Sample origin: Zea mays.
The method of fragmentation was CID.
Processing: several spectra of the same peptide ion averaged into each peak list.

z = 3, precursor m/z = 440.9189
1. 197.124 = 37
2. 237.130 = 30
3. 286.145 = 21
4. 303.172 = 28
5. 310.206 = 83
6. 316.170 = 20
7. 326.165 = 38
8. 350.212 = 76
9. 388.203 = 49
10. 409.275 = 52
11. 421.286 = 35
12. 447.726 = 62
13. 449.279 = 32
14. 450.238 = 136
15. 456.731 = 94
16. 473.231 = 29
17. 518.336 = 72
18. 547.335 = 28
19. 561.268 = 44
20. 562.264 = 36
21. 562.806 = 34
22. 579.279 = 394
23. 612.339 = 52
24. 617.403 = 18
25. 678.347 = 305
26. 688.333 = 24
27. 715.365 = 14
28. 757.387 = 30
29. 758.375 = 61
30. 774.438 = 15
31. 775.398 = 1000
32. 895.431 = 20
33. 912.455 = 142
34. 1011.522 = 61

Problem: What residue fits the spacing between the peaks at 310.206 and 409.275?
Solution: The observed gap, 99.069, agrees with the residue mass of valine (V), 99.068.

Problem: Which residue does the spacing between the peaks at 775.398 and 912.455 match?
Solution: The separation is 137.057, consistent with histidine (H) at residue mass 137.059.

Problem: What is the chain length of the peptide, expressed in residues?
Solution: 12 residues long.

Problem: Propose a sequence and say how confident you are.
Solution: PVIVHPVEFAGR
Estimated probability: 0.99

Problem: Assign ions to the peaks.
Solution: y3 +AGR 303.172; y4 +F 450.238; y5 +E 579.279; y6 +V 678.347; y7 +P 775.398; y7^2 388.203; y8 +H 912.455; y8^2 456.731; y9 +V 1011.522; y10^2 +I 562.806; y11^2 +V 612.339; b2 +PV 197.124; b3 +I 310.206; b4 +V 409.275; y3-NH3 286.145; y5-H2O 561.268; y7-H2O 757.387; y7-NH3 758.375; y8-NH3 895.431; y8-H2O^2 447.726; int. VH 237.130; int. PVE 326.165; int. IVH 350.212; int. VIVH 449.279; int. PVEF 473.231

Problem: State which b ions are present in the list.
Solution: b2, b3 and b4.